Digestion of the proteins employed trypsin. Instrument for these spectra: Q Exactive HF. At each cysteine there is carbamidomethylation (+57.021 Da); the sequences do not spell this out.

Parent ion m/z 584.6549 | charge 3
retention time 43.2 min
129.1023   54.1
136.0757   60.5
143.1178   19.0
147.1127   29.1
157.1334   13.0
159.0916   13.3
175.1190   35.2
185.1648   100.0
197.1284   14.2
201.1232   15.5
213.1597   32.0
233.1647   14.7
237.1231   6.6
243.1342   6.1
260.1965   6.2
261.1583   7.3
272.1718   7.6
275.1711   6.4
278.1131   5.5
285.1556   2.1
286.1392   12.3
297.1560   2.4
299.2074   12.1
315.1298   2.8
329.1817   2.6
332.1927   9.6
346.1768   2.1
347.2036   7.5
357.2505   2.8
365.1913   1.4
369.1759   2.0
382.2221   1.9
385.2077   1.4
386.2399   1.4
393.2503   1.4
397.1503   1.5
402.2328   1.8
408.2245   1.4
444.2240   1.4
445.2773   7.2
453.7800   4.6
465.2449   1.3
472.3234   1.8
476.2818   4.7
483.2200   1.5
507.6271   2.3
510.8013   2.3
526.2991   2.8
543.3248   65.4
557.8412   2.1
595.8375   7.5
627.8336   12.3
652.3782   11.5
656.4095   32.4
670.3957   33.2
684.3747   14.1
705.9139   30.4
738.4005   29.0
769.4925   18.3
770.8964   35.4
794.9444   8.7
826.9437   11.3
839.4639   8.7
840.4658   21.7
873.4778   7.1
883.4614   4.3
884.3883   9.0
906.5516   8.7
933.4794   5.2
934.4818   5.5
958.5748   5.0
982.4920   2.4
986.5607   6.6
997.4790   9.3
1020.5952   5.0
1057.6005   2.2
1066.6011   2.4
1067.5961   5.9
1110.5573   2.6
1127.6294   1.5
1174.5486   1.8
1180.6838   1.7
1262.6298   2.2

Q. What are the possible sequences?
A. VLGDLSM[Oxidation]NHIIPVATR (prob. 0.99)

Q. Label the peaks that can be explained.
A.
  175.1190 y1
  347.2036 y3
  543.3248 y5
  656.4095 y6
  769.4925 y7
  906.5516 y8
  453.7800 y8++
  1020.5952 y9
  510.8013 y9++
  627.8336 y11++
  684.3747 y12++
  826.9437 y15++
  213.1597 b2
  385.2077 b4
  526.2991 y5-NH3
  595.8375 y11-CH4SO++
  652.3782 y12-CH4SO++
  794.9444 y15-CH4SO++
  185.1648 a2
  286.1392 LGD internal
  365.1913 NHI internal

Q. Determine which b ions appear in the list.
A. b2 and b4.

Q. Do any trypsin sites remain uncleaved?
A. Zero.